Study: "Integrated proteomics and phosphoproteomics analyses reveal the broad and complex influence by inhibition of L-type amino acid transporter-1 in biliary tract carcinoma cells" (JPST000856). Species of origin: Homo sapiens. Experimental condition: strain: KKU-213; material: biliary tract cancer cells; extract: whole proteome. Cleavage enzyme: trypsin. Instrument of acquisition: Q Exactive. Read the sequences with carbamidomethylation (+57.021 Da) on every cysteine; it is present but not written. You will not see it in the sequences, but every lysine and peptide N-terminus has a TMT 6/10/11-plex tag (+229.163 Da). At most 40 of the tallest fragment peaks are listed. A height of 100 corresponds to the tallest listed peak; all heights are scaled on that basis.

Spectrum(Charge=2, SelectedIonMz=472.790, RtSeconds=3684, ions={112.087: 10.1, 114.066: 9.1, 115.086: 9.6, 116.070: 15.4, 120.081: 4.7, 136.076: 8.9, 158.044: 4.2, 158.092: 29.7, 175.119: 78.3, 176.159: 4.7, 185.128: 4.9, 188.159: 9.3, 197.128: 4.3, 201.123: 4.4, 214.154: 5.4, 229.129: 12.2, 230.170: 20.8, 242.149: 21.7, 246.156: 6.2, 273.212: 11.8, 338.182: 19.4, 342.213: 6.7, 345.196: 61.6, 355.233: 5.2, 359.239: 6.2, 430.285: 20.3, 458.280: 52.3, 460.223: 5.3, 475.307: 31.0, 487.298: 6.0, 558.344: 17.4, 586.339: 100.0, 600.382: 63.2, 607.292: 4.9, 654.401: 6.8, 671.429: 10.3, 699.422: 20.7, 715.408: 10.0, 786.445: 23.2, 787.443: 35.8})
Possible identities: {"DIGAIAR": "possible, 50%", "DLGALAR": "possible, 50%"}
Observed mass: 943.565 Da
Labelled peaks (first sequence): 175.119: y1+, 246.156: y2+, 359.239: y3+, 487.298: y5+, 600.382: y6+, 345.196: b1+, 458.280: b2+, 586.339: b4+, 699.422: b5+, 158.092: y1-NH3+, 229.129: y2-NH3+, 342.213: y3-NH3+, 558.344: a4+, 671.429: a5+, 185.128: int AI, 242.149: int IGA, 355.233: int IGAI, 112.087: imm R-NH3, 230.170: cleaved tag